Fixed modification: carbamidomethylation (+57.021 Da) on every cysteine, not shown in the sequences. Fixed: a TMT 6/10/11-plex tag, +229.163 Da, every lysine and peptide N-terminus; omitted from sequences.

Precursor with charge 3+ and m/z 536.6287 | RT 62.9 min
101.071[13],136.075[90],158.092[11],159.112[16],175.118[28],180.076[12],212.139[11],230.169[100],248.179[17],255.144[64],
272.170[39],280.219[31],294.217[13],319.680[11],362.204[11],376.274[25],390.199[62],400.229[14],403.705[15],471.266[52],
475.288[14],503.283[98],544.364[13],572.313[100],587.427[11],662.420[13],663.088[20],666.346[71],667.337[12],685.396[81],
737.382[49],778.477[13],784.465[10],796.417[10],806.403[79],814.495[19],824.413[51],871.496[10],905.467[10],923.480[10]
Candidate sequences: {"CLYASVLTAQPR": "99%"}
Bonds covered: 11 of 11
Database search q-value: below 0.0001
Taxon: Mus musculus
Order not shown by the fragments: none
What each peak is:
- y1, 175.118
- y2, 272.170
- y3, 400.229
- y4, 471.266
- y5, 572.313
- y6, 685.396
- y7, 784.465
- y8, 871.496
- b1, 390.199
- b2, 503.283
- b3, 666.346
- b4, 737.382
- b5, 824.413
- b6, 923.480
- y1-NH3, 158.092
- y2-NH3, 255.144
- b5-H2O, 806.403
- b6-H2O, 905.467
- a1, 362.204
- a2, 475.288
- a5, 796.417
- immonium Q, 101.071
- immonium Y, 136.075
- cleaved tag, 230.169

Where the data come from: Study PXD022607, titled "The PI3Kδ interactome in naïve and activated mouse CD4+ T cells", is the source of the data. Sample organism: Mus musculus. Conditions of this sample: material: CD4+ T cell blasts; extract: streptavidin affinity purification; mixed: p110δ-AviTag vs control pull-down, unstimulated vs TCR-stimulated. Protein digestion was performed with trypsin. Data were collected with HCD fragmentation on Q Exactive Plus.